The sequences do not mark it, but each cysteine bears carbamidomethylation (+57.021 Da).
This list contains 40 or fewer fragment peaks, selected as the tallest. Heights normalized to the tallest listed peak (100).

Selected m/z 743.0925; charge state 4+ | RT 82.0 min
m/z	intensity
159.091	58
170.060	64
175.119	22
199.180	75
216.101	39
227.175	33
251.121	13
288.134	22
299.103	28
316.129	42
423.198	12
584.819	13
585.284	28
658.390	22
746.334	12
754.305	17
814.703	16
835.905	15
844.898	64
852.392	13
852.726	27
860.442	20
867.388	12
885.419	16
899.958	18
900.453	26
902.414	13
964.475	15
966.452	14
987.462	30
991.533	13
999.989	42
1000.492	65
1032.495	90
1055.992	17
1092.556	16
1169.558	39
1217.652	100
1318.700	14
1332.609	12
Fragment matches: {"175.119": "y1", "658.390": "y5", "860.442": "y7", "1032.495": "y9", "1169.558": "y10", "585.284": "y10 2+", "1332.609": "y11", "844.898": "y15 2+", "902.414": "y16 2+", "987.462": "y18 2+", "1055.992": "y19 2+", "814.703": "y22 3+", "852.392": "y23 3+", "885.419": "y24 3+", "316.129": "b2", "288.134": "a2", "423.198": "internal HGID", "159.091": "imm W", "852.726": "y23 3+ isotope"}
Peptide call: WEVISDEHGIDPTGTYHGDSDLQLER
Assignment confidence: firm, 99%
Mods: none | Precursor mass error: -2.2 ppm | Matched intensity: 46% | Backbone bonds with an ion: 13 of 25 | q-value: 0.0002 | Measured neutral mass: 2968.341 Da | Order not shown by the fragments: W1-E2, S5-E7, G9-I10, P12-T15, G18-D19, S20-D21, L22-E25

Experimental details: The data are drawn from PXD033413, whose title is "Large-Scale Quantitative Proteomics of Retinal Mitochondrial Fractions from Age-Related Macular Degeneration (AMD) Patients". Sampled organism(s): Homo sapiens. Conditions of this sample: material: retinal pigment epithelium, organelle-enriched fraction; clinical group: early AMD (Minnesota Grading System stage 2). The sample was digested using trypsin. Instrument used: Orbitrap Fusion Lumos.